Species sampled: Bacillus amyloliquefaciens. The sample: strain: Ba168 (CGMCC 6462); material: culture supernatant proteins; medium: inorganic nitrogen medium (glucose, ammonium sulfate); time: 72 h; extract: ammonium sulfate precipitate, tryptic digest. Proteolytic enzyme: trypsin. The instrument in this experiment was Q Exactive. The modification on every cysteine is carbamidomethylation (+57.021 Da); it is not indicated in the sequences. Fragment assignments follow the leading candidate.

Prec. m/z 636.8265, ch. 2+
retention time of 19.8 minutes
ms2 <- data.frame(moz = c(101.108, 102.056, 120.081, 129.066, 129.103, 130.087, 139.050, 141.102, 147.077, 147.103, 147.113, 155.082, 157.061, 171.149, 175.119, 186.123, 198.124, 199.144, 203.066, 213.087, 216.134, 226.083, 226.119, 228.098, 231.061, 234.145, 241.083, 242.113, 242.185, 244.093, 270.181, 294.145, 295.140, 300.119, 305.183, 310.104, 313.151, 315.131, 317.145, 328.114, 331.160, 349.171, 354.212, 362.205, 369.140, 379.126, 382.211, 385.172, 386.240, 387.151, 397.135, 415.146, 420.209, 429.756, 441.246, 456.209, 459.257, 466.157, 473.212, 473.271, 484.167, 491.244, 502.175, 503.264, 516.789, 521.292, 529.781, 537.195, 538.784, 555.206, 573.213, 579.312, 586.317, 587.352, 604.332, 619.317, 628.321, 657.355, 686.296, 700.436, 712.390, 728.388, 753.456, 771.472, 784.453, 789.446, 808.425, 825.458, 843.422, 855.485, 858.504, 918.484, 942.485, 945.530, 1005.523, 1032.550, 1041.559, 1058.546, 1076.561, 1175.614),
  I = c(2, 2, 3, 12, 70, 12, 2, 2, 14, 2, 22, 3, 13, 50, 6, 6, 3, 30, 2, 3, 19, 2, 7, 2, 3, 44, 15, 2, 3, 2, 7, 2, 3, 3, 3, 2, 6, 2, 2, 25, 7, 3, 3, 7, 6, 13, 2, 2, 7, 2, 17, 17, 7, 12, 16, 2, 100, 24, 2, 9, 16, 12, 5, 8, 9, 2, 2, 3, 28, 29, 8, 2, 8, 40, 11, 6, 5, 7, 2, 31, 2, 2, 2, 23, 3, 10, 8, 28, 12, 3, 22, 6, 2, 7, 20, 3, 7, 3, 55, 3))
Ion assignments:
- y1, 147.113
- y2, 234.145
- y3, 305.183
- y4, 362.205
- y5, 459.257
- y6, 587.352
- y7, 700.436
- y8, 771.472
- y8++, 386.240
- y9, 858.504
- y9++, 429.756
- y10, 945.530
- y10++, 473.271
- y11++, 516.789
- b2, 241.083
- b3, 328.114
- b4, 415.146
- b5, 502.175
- b6, 573.213
- b7, 686.296
- y1-H2O, 129.103
- y1-NH3, 130.087
- y2-H2O, 216.134
- y5-H2O, 441.246
- y8-H2O, 753.456
- b3-H2O, 310.104
- b4-H2O, 397.135
- b5-H2O, 484.167
- b6-H2O, 555.206
- a2, 213.087
- a3, 300.119
- a4, 387.151
- internal-GA, 129.066
- internal-PG, 155.082
- internal-PGA, 226.119
- internal-LK, 242.185
- internal-PGAS, 313.151
- internal-KPGA, 354.212
- K immonium, 101.108
- E immonium, 102.056
Assignment: (pyro)-QESSSALKPGASK (99%)
Modifications: cyclisation to pyroglutamate on the N-terminus | Error: +2.1 ppm | Bonds covered: 11 of 12 | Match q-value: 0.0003 | Observed mass: 1271.638 Da | Residues the ladder does not order: Q1-E2